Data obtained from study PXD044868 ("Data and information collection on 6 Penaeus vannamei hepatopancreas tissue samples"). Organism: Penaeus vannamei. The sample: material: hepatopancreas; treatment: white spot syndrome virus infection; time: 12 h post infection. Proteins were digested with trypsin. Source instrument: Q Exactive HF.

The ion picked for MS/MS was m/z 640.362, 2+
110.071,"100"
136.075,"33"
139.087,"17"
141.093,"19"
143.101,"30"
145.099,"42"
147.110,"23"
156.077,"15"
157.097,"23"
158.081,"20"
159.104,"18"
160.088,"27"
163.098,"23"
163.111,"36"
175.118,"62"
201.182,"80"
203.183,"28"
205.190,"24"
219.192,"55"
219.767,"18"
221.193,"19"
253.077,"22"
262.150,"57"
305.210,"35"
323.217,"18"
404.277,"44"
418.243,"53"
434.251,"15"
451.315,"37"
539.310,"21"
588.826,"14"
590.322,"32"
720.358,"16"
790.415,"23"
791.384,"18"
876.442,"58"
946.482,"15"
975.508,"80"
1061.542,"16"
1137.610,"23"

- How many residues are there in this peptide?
  Number of residues: 9.

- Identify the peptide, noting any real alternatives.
  (itraq8)-VGVSEIESR
Est. probability: 98%

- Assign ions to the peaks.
  y1 at 175.118, y2 at 262.150, y6 at 720.358, y8 at 876.442, b1 at 404.277, whole tag at 305.210

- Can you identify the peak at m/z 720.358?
  m/z 720.358, ion y6, the last 6 residues (SEIESR), charge 1+.